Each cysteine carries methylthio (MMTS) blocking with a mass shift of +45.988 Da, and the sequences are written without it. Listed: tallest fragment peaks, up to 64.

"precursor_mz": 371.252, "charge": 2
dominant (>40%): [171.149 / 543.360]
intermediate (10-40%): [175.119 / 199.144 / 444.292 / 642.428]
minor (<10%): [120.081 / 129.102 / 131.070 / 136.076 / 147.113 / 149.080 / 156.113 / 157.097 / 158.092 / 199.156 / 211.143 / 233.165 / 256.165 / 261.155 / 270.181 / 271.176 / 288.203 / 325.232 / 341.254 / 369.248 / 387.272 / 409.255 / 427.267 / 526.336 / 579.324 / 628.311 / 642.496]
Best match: VVVGVLR
Probability: 99%
Also possible: none
Calculated monoisotopic mass: 740.4909 Da | Explained intensity: 92% | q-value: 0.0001 | Precursor neutral mass: 740.489 Da | Order taken from the database: none
What each peak is: 175.119 -> y1, 288.203 -> y2, 387.272 -> y3, 444.292 -> y4, 543.360 -> y5, 642.428 -> y6, 199.144 -> b2, 158.092 -> y1-NH3, 271.176 -> y2-NH3, 427.267 -> y4-NH3, 526.336 -> y5-NH3, 171.149 -> a2, 129.102 -> internal-VG-CO, 157.097 -> internal-VG, 256.165 -> internal-VVG, 270.181 -> internal-GVL, 369.248 -> internal-VGVL

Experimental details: Sample from Marchantia polymorpha. The digest was prepared with trypsin. Instrument: Orbitrap Exploris 480; fragmentation: HCD.